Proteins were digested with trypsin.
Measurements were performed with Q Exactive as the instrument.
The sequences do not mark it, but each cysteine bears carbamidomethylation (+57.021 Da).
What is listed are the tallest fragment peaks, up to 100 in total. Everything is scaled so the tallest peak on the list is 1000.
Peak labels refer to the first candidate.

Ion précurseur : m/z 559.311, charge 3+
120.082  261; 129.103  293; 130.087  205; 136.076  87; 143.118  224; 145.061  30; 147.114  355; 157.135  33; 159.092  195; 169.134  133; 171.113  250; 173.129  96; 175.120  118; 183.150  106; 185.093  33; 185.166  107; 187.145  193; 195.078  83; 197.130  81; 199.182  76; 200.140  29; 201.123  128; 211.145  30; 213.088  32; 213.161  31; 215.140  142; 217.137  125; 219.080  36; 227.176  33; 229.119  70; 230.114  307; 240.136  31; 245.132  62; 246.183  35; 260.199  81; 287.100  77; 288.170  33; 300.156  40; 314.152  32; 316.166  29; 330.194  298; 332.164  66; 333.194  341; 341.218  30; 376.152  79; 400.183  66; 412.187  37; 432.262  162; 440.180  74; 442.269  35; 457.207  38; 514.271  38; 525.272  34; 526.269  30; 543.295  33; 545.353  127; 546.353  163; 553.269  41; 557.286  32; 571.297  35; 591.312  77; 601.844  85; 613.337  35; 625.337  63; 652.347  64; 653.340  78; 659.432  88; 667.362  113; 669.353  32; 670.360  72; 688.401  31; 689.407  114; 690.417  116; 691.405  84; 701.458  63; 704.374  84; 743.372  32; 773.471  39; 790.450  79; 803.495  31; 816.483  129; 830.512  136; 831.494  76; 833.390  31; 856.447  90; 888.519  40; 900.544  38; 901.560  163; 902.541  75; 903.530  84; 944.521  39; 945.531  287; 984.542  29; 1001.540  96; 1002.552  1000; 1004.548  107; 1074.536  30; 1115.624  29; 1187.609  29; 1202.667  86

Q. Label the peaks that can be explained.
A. 147.114 is y(1)+ | 260.199 is y(2)+ | 187.145 is y(3)++ | 701.458 is y(6)+ | 816.483 is y(7)+ | 1002.552 is y(8)+ | 1202.667 is y(10)+ | 601.844 is y(10)++ | 667.362 is y(11)++ | 230.114 is b(2)+ | 129.103 is y(1)-H2O+ | 130.087 is y(1)-NH3+ | 984.542 is y(8)-H2O+ | 213.088 is b(2)-NH3+ | 457.207 is b(4)-NH3+ | 314.152 is int(IMS-H2O) | 332.164 is int(IMS) | 442.269 is int(KAEI) | 543.295 is int(IWDK) | 159.092 is Imm-W

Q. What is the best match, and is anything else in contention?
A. TQIMSIWDKAEIIK
Est. probability: 0.99

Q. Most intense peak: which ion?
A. The peak at m/z 1002.552 comes from y(8)+, that is, the last 8 residues (WDKAEIIK), charge 1+.

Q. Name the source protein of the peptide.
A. Probable fructokinase-1 (At2g31390, Q9SID0), residues 186 to 199.